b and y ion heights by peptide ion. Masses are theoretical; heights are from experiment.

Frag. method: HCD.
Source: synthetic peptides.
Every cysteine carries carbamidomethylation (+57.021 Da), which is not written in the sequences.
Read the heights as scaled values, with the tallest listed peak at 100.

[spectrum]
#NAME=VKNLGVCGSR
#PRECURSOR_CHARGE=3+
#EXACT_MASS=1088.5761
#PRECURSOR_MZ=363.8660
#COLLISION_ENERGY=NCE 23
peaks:
175.119 <3> "y1"
228.171 <2> "b2"
240.105 <31> "y4(2+)"
256.663 <2> "b5(2+)"
262.151 <4> "y2"
289.639 <5> "y5(2+)"
306.197 <2> "b6(2+)"
319.172 <42> "y3"
342.214 <1> "b3"
455.298 <2> "b4"
479.203 <100> "y4"
495.761 <34> "y9(2+)"
512.319 <33> "b5"
578.271 <7> "y5"
611.388 <11> "b6"
635.293 <6> "y6"
748.377 <2> "y7"
862.420 <2> "y8"

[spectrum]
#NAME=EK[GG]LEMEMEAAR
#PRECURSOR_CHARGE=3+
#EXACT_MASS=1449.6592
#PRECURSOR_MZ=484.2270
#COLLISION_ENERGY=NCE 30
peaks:
175.119 <32> "y1"
243.140 <6> "b3(2+)"
246.156 <18> "y2"
289.142 <8> "y5(2+)"
317.193 <52> "y3"
372.188 <13> "b2"
446.236 <100> "y4"
485.272 <8> "b3"
577.276 <83> "y5"
614.314 <11> "b4"
706.319 <39> "y6"
745.355 <16> "b5"
837.359 <7> "y7"
874.398 <24> "b6"

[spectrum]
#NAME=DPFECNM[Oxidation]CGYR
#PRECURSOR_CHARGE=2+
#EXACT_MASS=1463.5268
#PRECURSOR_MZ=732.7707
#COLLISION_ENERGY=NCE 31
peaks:
175.119 <32> "y1"
213.087 <100> "b2"
338.182 <12> "y2"
360.155 <72> "b3"
395.204 <38> "y3"
488.675 <11> "y7(2+)"
489.198 <40> "b4"
555.234 <46> "y4"
626.731 <7> "y9(2+)"
649.229 <9> "b5"
675.257 <27> "y10(2+)"
702.270 <18> "y5"
763.272 <4> "b6"
816.313 <36> "y6"
976.343 <84> "y7"
1070.338 <1> "b8"
1105.386 <67> "y8"
1252.454 <30> "y9"

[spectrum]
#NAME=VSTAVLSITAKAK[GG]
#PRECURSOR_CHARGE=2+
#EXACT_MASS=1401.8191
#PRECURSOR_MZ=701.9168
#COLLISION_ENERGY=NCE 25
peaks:
187.108 <3> "b2"
261.156 <15> "y1"
288.155 <3> "b3"
332.193 <14> "y2"
359.193 <38> "b4"
458.261 <33> "b5"
460.288 <20> "y3"
473.290 <2> "y8(2+)"
531.325 <26> "y4"
571.345 <18> "b6"
608.867 <8> "y11(2+)"
632.373 <69> "y5"
652.383 <2> "y12(2+)"
658.377 <6> "b7"
745.457 <42> "y6"
771.461 <5> "b8"
832.489 <100> "y7"
872.509 <4> "b9"
945.573 <92> "y8"
1044.641 <24> "y9"
1071.641 <2> "b11"
1115.678 <8> "y10"
1142.678 <10> "b12"
1216.726 <3> "y11"

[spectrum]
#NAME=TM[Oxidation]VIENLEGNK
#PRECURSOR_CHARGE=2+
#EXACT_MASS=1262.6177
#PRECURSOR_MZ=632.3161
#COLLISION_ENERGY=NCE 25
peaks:
147.113 <4> "y1"
249.090 <100> "b2"
261.156 <3> "y2"
318.177 <17> "y3"
348.159 <62> "b3"
447.220 <11> "y4"
461.243 <16> "b4"
508.275 <1> "y9(2+)"
560.304 <6> "y5"
581.792 <11> "y10(2+)"
590.285 <5> "b5"
674.347 <20> "y6"
704.328 <2> "b6"
803.389 <53> "y7"
817.412 <4> "b7"
916.473 <70> "y8"
946.455 <3> "b8"
1015.542 <96> "y9"
1162.577 <1> "y10"